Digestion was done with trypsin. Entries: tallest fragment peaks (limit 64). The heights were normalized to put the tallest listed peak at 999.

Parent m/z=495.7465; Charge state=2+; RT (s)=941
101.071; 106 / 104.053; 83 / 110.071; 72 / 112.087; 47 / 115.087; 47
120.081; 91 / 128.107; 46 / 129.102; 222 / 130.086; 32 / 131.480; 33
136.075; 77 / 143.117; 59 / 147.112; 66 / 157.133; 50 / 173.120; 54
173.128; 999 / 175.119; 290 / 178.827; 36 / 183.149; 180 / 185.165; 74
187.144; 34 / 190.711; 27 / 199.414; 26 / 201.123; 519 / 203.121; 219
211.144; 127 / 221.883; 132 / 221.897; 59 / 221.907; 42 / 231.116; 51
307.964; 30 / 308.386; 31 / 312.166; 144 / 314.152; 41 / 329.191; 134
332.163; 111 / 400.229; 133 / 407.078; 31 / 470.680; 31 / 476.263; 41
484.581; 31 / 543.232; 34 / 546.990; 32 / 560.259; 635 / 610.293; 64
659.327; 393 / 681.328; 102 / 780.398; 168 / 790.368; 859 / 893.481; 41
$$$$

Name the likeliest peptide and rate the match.
TVMVC(cam)APGR
ID confidence: 99%

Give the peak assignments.
mz,ion
175.119,y1
329.191,y3
400.229,y4
560.259,y5
659.327,y6
790.368,y7
201.123,b2
332.163,b3
312.166,y3-NH3
543.232,y5-NH3
314.152,b3-H2O
173.128,a2
203.121,internal VM-CO
231.116,internal VM
104.053,imm. M
112.087,imm. R-NH3

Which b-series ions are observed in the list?
b2 and b3.